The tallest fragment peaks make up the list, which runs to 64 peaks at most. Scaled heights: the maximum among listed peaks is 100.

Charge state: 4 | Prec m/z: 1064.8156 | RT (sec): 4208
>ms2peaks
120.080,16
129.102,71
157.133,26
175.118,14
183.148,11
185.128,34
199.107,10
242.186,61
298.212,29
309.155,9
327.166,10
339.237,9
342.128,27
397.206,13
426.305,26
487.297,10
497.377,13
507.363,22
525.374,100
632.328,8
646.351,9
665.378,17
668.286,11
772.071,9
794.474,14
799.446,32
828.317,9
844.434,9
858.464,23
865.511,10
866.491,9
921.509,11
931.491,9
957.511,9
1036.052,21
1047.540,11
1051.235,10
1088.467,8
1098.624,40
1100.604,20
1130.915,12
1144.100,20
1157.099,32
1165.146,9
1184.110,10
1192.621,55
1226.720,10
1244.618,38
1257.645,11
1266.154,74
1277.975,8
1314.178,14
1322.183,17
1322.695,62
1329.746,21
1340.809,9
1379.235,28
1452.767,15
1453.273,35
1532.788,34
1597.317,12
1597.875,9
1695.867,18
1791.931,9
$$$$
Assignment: AILKVPEDPTQC[Carbamidomethyl]FLLFANQTEKDIILREDLEELQAR
Confidence: 99%
Other possibilities: none found
PTMs: carbamidomethylation on C12
Calculated mass: 4255.2199 Da
Precursor mass error: +3.2 ppm
Protein match: NADH-cytochrome b5 reductase 1 (CYB5R1, Q9UHQ9)
Species: Homo sapiens
Neutral mass: 4255.233 Da
Order not fixed by the main ion series: A1-I2, P6-D8, P9-Q11, N18-Q19, T20-D23, I24-D29, L30-E32, L33-A35
Peak annotations:
525.374,b5
1266.154,y21(2+)
1322.695,y22(2+)
242.186,int. LK
1192.621,y20(2+)
1244.618,y31(3+)
1453.273,y24(2+) M+1
185.128,b2
1532.788,y25(2+)
1157.099,y19(2+)
799.446,y13(2+)
298.212,b3
1379.235,y23(2+)
342.128,int. PED
157.133,a2
426.305,b4
858.464,y7
507.363,b5-H2O
1036.052,y17(2+)
1695.867,y28(2+)
120.080,immonium F
1452.767,y24(2+)
175.118,y1
1314.178,y22-NH3(2+)
497.377,a5
1130.915,y28(3+)
1257.645,y21-NH3(2+)
668.286,int. PEDPTQ
327.166,int. PTQ
487.297,y4
199.107,int. PT
1184.110,y20-NH3(2+)
844.434,y21(3+)
309.155,int. PTQ-H2O
866.491,b8
1597.875,y13

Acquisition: The sample derives from Homo sapiens. The sample: clinical group: histologically normal; time: fetal; material: testis; extract: basic reversed-phase peptide fractionation; method: basic reversed-phase fractionation, LTQ Orbitrap Elite; fraction: 14. Peptides were produced with trypsin as the protease. MS/MS fragmentation: HCD.